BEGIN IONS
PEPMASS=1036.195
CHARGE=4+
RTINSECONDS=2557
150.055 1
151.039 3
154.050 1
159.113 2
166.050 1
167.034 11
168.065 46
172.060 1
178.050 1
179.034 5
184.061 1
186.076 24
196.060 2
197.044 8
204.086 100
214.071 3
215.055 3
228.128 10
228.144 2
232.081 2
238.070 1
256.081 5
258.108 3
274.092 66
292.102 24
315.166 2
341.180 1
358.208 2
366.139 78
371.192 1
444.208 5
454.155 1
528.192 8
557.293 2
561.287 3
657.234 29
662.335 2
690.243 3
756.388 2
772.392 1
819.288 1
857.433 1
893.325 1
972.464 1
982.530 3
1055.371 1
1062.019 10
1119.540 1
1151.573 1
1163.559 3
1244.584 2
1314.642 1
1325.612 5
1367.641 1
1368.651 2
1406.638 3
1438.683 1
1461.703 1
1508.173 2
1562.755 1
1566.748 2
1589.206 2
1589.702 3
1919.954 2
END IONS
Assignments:
mz,ion
159.113,a2
168.065,HexNAc-2H2O oxonium
186.076,HexNAc-H2O oxonium
204.086,HexNAc oxonium
258.108,int(QE)
274.092,NeuAc-H2O oxonium
292.102,NeuAc oxonium
315.166,b3
341.180,y3-NH3
358.208,y3
366.139,HexHexNAc oxonium
371.192,int(QEI)
444.208,b4
528.192,Hex2HexNAc oxonium
557.293,b5
657.234,HexHexNAcNeuAc oxonium
756.388,b7
857.433,b8
1062.019,Y1++
1151.573,b10
1163.559,Y2++
1244.584,Y3++
1314.642,b11
1325.612,Y4++
1406.638,Y5++
1461.703,b12
1562.755,b13
1919.954,Y0
Peptide call: SVQEIQATFFYFTPNK carrying about 2222 Da of N-glycan of unsettled composition - 90%
Observed mass: 4140.751 Da

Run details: Recorded for this sample: material: serum. Proteins were subjected to digestion with trypsin. Ions fragmented via HCD.